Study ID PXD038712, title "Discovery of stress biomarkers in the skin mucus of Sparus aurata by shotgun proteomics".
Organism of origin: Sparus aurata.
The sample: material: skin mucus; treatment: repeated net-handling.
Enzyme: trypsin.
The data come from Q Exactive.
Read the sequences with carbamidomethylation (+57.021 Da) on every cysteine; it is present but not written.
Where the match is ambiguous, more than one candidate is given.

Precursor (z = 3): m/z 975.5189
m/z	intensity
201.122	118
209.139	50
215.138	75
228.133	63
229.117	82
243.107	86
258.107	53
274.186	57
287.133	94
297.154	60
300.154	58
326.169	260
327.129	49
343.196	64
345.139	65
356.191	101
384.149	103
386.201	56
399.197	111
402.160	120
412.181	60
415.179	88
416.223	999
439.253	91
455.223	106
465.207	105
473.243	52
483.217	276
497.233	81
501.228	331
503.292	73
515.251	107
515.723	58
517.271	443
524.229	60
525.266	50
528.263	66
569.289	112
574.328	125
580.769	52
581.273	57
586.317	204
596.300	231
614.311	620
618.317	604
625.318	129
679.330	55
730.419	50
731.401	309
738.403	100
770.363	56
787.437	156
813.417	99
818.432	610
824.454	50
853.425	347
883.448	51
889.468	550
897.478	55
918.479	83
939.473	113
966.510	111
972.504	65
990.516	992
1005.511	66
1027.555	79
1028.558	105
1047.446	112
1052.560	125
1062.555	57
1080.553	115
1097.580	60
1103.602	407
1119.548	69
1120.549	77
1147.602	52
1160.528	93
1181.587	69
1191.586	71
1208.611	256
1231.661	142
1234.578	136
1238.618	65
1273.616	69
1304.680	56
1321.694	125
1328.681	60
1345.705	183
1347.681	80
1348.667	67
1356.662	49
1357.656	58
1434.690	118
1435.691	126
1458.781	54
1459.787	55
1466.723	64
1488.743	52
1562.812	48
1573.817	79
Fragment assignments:
416.22: y4
990.52: y10
614.31: b7
818.43: y8
618.32: y6
889.47: y9
517.27: y5
1103.60: y11
501.23: b6
731.40: y7
483.22: b6-H2O
326.17: internal DIP
596.30: b7-H2O
586.32: a7
1345.71: y13
1231.66: y12
625.32: internal PLDIGE
1052.56: b11
201.12: internal SL
939.47: b10
399.20: y4-NH3
356.19: internal LNQ
287.13: internal GSAA
439.25: internal DIPL
415.18: internal DIGE
243.11: internal NQ
229.12: internal DI
1573.82: y15
215.14: internal LT
1238.62: b13
345.14: internal SAAD
972.50: y10-H2O
343.20: internal QLT
1466.72: b15
228.13: internal LN
1328.68: y13-NH3
297.15: b4-H2O
300.15: internal ADI
386.20: b5
1459.79: y14 isotope
1458.78: y14
258.11: internal AAD
824.45: b9
Proposed sequence: VGSAADIPLDIGELDLNQLTASLTTPSGR
Certainty: 0.90
Alternatives: nothing close
Mods: none; Monoisotopic mass: 2923.5138 Da; Precursor mass error: +7.2 ppm; Intensity explained: 65%; Backbone bonds with an ion: 19 of 28; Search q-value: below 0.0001; Protein: Filamin A (flna, A0A671TIY6); Position in protein: 1885-1913; Organism: Sparus aurata